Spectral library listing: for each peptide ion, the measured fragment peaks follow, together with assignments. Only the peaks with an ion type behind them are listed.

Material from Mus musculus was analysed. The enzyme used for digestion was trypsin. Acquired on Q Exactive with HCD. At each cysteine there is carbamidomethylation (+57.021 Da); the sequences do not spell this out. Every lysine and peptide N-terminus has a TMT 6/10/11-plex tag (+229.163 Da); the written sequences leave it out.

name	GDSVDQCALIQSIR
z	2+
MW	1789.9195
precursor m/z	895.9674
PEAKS
112.087 -> I=48 = R-NH3 immonium
158.092 -> I=136 = y1-NH3
173.129 -> I=134 = int. SI-CO
175.119 -> I=539 = y1
201.124 -> I=59 = int. SI
230.170 -> I=737 = whole tag
242.150 -> I=51 = int. IQ
244.093 -> I=78 = int. DQ
259.197 -> I=68 = a1
271.177 -> I=58 = y2-NH3
287.192 -> I=197 = b1
288.205 -> I=62 = y2
345.161 -> I=65 = int. CAL
358.209 -> I=51 = y3-NH3
375.235 -> I=126 = y3
402.219 -> I=999 = b2
461.256 -> I=139 = a3
486.268 -> I=50 = y4-NH3
489.251 -> I=364 = b3
503.294 -> I=144 = y4
560.325 -> I=205 = a4
588.320 -> I=283 = b4
616.378 -> I=95 = y5
703.346 -> I=882 = b5
729.463 -> I=67 = y6
800.498 -> I=98 = y7
831.403 -> I=159 = b6
886.962 -> I=48 = prec-H2O++
887.461 -> I=108 = prec-NH3++
960.530 -> I=101 = y8
963.444 -> I=74 = a7
991.436 -> I=104 = b7
1062.472 -> I=303 = b8
1070.578 -> I=59 = y9-H2O
1071.569 -> I=138 = y9-NH3
1088.589 -> I=490 = y9
1175.557 -> I=205 = b9
1203.614 -> I=93 = y10
1288.648 -> I=74 = b10
1389.712 -> I=233 = y12
END
Estimated confidence: 99%